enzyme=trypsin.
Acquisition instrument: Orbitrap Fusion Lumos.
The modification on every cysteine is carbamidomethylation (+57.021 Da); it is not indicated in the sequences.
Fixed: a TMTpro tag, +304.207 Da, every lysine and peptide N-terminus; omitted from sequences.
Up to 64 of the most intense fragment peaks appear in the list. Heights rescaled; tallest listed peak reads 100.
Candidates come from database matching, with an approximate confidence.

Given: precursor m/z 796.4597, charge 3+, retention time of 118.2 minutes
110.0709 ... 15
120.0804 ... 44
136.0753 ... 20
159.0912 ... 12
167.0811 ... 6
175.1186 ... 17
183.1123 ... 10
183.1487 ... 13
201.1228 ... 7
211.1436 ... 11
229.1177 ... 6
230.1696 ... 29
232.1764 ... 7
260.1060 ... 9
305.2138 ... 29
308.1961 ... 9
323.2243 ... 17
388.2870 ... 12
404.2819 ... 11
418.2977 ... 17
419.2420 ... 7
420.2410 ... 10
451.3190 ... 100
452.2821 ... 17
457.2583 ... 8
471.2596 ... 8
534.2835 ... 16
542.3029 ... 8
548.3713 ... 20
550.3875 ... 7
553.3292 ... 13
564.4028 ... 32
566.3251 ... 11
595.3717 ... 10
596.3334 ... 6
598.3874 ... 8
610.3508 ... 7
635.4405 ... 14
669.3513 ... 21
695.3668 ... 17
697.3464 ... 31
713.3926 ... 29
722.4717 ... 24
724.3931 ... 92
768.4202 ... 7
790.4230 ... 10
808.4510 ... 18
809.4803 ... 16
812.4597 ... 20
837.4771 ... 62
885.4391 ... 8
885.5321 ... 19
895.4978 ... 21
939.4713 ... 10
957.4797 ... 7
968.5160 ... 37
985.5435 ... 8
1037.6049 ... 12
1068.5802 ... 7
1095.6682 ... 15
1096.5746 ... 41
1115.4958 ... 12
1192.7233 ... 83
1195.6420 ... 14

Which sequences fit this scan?
FTGNIMQVPPLYSALK
How sure: almost certain

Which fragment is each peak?
| m/z | ion |
|---|---|
| 120.0804 | F immonium |
| 136.0753 | Y immonium |
| 183.1487 | int(PL-CO) |
| 211.1436 | int(PL) |
| 260.1060 | int(MQ) |
| 305.2138 | tag ion |
| 308.1961 | int(PPL) |
| 451.3190 | y(1)+ |
| 452.2821 | b(1)+ |
| 471.2596 | int(PPLY) |
| 553.3292 | b(2)+ |
| 564.4028 | y(2)+ |
| 610.3508 | b(3)+ |
| 635.4405 | y(3)+ |
| 722.4717 | y(4)+ |
| 724.3931 | b(4)+ |
| 809.4803 | a(5)+ |
| 837.4771 | b(5)+ |
| 885.5321 | y(5)+ |
| 968.5160 | b(6)+ |
| 1068.5802 | a(7)+ |
| 1095.6682 | y(7)+ |
| 1096.5746 | b(7)+ |
| 1192.7233 | y(8)+ |
| 1195.6420 | b(8)+ |

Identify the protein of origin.
Pseudouridylate synthase TRUB1 (Trub1, Q8C0D0), residues 177 to 192.

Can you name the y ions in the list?
y1, y2, y3, y4, y5, y7 and y8.